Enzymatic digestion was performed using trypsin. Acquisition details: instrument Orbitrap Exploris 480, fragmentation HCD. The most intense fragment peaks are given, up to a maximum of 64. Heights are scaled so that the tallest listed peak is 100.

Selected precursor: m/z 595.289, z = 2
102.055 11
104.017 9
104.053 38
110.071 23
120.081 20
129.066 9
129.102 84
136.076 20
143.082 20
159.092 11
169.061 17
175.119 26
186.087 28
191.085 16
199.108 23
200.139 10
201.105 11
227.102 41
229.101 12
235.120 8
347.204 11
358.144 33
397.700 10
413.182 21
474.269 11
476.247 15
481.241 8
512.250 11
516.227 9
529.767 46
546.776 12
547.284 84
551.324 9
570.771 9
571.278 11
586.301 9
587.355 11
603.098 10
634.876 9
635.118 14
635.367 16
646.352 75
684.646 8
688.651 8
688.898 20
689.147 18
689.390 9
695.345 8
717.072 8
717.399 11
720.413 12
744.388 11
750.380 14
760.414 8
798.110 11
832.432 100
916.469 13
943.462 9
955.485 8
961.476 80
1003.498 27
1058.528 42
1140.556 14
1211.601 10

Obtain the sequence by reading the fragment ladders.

The uncharged mass of the precursor at m/z 595.289 (2+) is 1188.563 Da.

y series from the C-terminal end, starting value H2O + H+ (19.018):
y1 175.119: +156.101 = R
y3 347.204: +172.085 = a gap that may be A + T (this step gives no order)
y4 476.247: +129.043 = E
y5 547.284: +71.037 = A
y6 646.352: +99.068 = V
y7 832.432: +186.080 = W
y8 961.476: +129.044 = E
y9 1058.528: +97.052 = P
Whole peptide (MH+) minus the last y ion: 131.04 = M

Beginning at a proton (1.007), read the b ions from the N-terminus:
b2 229.101: +228.094 = a gap that may be D + L/I, or E + V, or M + P, or N + N (this step gives no order)
b3 358.144: +129.043 = E

Together the steps give MPEWVAE{172.085}R, with each open stretch written as its mass.

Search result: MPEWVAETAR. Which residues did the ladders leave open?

The gap of 172.085 is TA, calculated 172.085.
Whole peptide: calculated 1188.560 Da, measured 1188.563.

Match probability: 99%
Annotated peaks: imm. E (102.055) | imm. M (104.053) | imm. W (159.092) | y1 (175.119) | internal PE-CO (199.108) | a2 (201.105) | internal PE (227.102) | b2 (229.101) | y3 (347.204) | b3 (358.144) | internal PEW (413.182) | y4 (476.247) | y8^2 (481.241) | internal PEWV (512.250) | y9^2 (529.767) | y5 (547.284) | y6 (646.352) | y7 (832.432) | y8-H2O (943.462) | y8 (961.476) | y9 (1058.528)